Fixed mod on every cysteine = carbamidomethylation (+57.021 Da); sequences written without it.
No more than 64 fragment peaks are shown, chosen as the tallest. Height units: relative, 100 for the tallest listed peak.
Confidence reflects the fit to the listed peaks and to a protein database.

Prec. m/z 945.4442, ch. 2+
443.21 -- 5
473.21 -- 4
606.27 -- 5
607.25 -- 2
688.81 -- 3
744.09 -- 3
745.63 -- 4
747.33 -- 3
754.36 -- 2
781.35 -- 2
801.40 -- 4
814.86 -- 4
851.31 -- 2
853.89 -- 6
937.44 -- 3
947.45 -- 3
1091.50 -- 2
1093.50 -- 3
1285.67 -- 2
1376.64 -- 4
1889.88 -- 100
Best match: AIEEAPSVHHVNPSCKD
Match confidence: high, 90%
Chemical formula: C79H124N24O28S
Error: +0.0 ppm
Share of listed intensity explained: 70%
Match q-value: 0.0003
Source protein: Prostaglandin E synthase 2 (Ptges2, Q8BWM0)
Fragment assignments:
p	1889.88
y5	606.27
b4	443.21
y12	1376.64
y9	1093.50

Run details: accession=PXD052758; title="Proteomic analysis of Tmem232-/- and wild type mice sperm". organism=Mus musculus. Sample conditions: material: sperm from caudal epididymis; time: 8 weeks old; multiplexed genotypes: Tmem232 knockout and wild type. Proteins were cut into peptides with trypsin. MS instrument: timsTOF Pro. Fragments with a clear isotope pattern were recalculated as singly charged ions.